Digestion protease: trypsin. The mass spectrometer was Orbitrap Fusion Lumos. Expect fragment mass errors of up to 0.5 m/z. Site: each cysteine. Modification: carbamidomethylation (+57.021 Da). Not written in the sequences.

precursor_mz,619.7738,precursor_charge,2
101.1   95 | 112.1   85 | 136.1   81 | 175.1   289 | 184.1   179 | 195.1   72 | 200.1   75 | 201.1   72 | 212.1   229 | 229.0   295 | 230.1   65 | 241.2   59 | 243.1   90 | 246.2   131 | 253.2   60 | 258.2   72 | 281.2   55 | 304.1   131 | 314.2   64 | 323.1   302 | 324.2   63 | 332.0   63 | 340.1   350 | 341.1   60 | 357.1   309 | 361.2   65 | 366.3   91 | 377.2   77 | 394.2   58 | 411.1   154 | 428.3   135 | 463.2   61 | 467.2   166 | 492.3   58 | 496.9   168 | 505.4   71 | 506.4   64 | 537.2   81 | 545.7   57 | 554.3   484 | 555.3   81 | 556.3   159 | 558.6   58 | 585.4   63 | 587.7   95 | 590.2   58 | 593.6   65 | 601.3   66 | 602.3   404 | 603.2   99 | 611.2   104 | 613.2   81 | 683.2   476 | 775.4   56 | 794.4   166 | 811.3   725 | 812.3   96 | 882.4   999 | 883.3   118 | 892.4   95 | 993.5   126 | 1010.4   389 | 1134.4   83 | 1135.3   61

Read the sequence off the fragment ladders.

Since the precursor at m/z 619.7738 has charge 2+, its neutral mass is 1237.533 Da.

Beginning at water plus a proton (19.018), read the y ions from the C-terminus:
y1 175.1: +156.1 = R
y2 304.1: +129.0 = E
y3 467.2: +163.1 = Y
y4 554.3: +87.1 = S
y5 683.2: +128.9 = E
y6 811.3: +128.1 = K/Q
y7 882.4: +71.1 = A
y8 1010.4: +128.0 = K/Q
Last y ion to MH+: 228.1 = a gap, perhaps D + L/I, or E + V, or M + P, or N + N

Stepping through the b ions from the N-terminus, beginning from a proton (1.007):
b2 229.0: +228.0 = a gap, perhaps D + L/I, or E + V, or M + P, or N + N
b3 357.1: +128.1 = K/Q
b4 428.3: +71.2 = A
b5 556.3: +128.0 = K/Q

Reading, N- to C-terminus: <gap 228.0>(K/Q)A(K/Q)ESYER (unresolved stretches are given as masses).

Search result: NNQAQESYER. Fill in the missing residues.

228.0 = NN (calculated 228.086)
Peptide mass: 1237.532 Da (calculated).

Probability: 0.99
Interpreted peaks:
m/z 136.1: imm Y
m/z 175.1: y1
m/z 212.1: b2-NH3
m/z 229.0: b2
m/z 304.1: y2
m/z 340.1: b3-NH3
m/z 357.1: b3
m/z 411.1: b4-NH3
m/z 428.3: b4
m/z 467.2: y3
m/z 496.9: y8-H2O(2+)
m/z 537.2: y4-NH3
m/z 554.3: y4
m/z 555.3: y4 M+1
m/z 556.3: b5
m/z 683.2: y5
m/z 794.4: y6-NH3
m/z 811.3: y6
m/z 812.3: y6 M+1
m/z 882.4: y7
m/z 883.3: y7 M+1
m/z 993.5: y8-NH3
m/z 1010.4: y8